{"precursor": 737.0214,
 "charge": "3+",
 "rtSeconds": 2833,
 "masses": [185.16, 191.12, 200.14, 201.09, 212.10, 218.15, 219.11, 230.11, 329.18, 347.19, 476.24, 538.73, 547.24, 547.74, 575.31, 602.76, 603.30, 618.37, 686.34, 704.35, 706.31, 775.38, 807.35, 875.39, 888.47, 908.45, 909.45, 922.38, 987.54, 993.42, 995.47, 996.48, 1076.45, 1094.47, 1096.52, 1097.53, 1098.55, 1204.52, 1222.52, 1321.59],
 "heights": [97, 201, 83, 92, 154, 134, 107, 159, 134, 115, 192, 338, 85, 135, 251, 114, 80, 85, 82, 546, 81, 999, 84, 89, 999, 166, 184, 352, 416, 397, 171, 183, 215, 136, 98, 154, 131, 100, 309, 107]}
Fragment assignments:
- y(2), 218.15
- y(3), 347.19
- y(4), 476.24
- y(5), 575.31
- y(6), 704.35
- y(7), 775.38
- y(8), 888.47
- y(9), 987.54
- b(6), 706.31
- b(7), 807.35
- b(8), 922.38
- b(9), 993.42
- b(10), 1094.47
- b(11), 1222.52
- b(12), 1321.59
- y(2)-H2O, 200.14
- y(3)-H2O, 329.18
- y(6)-H2O, 686.34
- b(10)-H2O, 1076.45
- b(11)-H2O, 1204.52
- internal AE, 201.09
- internal TQ-H2O, 212.10
- internal TQ, 230.11
Proposed peptide: LPMFGC[+57.0215]TDATQVLAEVEEAK
Match probability: 95%
Modifications: carbamidomethylation on C6
Calculated monoisotopic mass: 2208.0443 Da
Share of listed intensity explained: 72%
Bond coverage: 13 of 19
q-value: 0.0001
Neutral mass: 2208.042 Da
Order not fixed by the main ion series: L1-C6, A19-K20

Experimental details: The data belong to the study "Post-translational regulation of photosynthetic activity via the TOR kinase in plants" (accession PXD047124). The sample was prepared from Nicotiana benthamiana. Sample conditions: material: leaf; treatment: biotin labelling; extract: streptavidin enrichment of biotinylated proteins. The proteins had been digested by trypsin. The peptide ions were fragmented by HCD; the mass spectrometer was Q Exactive.